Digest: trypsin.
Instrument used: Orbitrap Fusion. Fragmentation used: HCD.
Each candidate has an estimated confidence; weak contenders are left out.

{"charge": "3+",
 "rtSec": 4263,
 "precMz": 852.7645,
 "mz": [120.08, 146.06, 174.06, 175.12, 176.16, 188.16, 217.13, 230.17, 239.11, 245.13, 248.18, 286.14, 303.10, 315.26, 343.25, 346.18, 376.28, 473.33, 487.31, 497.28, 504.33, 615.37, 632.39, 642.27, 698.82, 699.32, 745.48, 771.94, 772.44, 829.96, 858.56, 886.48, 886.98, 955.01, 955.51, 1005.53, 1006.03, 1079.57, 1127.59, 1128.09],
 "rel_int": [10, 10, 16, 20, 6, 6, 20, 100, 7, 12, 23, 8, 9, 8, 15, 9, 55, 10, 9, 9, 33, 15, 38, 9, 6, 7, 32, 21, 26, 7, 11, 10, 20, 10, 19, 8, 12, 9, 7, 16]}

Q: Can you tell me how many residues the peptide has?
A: Number of residues: 19.

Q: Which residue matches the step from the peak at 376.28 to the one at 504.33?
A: They sit 128.05 apart, and that matches glutamine (Q) (residue mass 128.06).

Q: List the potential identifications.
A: {"(ac)-MEPFTHNDGNRDELIIQQK(tmt)": "near certain"}

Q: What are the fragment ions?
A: immonium F (120.08), a1 (146.06), b1 (174.06), internal-PF-CO (217.13), cleaved tag (230.17), internal-TH (239.11), internal-PF (245.13), b2 (303.10), internal-PFT (346.18), y1 (376.28), y2-NH3 (487.31), y2 (504.33), y3-NH3 (615.37), y3 (632.39), y4 (745.48), y11++ (771.94), y11++ 13C (772.44), y5 (858.56), y13++ (886.48), y13++ 13C (886.98), y14++ (955.01), y14++ 13C (955.51), y15++ (1005.53), y15++ 13C (1006.03), y17++ (1127.59), y17++ 13C (1128.09)

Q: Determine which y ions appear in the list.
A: y1, y2, y3, y4, y5, y11, y13, y14, y15 and y17.

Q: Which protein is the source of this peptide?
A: Ubiquitin thioesterase otubain-like (CG4968, Q9VL00), residues 1 to 19.

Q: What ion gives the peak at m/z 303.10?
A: The peak at m/z 303.10 is b2: the first 2 residues (ME), charge 1+.

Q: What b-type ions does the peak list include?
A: b1 and b2.